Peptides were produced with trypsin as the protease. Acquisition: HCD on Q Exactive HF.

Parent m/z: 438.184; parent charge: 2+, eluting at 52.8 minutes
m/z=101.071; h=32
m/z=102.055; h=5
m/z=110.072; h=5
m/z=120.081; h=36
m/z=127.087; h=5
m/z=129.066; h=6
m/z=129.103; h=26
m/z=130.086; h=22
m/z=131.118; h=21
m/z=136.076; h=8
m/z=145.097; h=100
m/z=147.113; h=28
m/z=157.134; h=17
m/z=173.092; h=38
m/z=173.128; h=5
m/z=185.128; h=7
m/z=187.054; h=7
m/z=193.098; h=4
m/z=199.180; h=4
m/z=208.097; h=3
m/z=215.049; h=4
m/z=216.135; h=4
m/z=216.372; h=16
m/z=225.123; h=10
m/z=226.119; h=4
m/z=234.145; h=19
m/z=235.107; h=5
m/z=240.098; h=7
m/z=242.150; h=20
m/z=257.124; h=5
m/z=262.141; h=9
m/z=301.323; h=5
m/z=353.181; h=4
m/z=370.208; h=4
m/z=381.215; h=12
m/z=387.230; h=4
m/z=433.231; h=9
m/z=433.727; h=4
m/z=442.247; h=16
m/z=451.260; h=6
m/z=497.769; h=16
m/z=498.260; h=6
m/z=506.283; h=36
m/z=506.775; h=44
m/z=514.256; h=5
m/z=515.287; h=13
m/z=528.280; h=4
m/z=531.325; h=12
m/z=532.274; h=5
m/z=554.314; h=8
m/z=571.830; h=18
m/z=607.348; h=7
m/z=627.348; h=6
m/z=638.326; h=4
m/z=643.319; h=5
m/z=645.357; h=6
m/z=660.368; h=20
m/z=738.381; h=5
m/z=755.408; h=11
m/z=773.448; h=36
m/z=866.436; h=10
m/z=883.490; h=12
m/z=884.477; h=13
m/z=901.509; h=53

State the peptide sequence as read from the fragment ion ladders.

With m/z 438.184 and charge 2+, the precursor has a neutral mass of 874.353 Da.

y ladder as read from the C-terminus, with water plus a proton (19.018) as the base:
y1 147.113: +128.095 = K
y2 234.145: +87.032 = S
y3 381.215: +147.070 = F
y4 528.280: +147.065 = F
y5 643.319: +115.039 = D
The whole peptide (MH+) lies 232.04 above the last y ion, matching maybe C + E; order not shown

The steps fix <gap 232.04>DFFSK, where a mass stands for residues that they leave open.

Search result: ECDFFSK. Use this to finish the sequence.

The gap of 232.04 is EC, calculated 232.052.
Whole peptide: calculated 874.353 Da, measured 874.353.

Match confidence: almost certain
What each peak is: a1 at 102.055, imm. F at 120.081, y1-H2O at 129.103, y1-NH3 at 130.086, y1 at 147.113, b2-H2O at 215.049, y2-H2O at 216.135, y2 at 234.145, y3 at 381.215, y4 at 528.280, y5 at 643.319
Likely also present: TALQQLERIDK (3+, m/z 438.92): b2 at 173.092, y2 at 262.141, y4 at 531.325, y5 at 660.368, y6 at 773.448, y7 at 901.509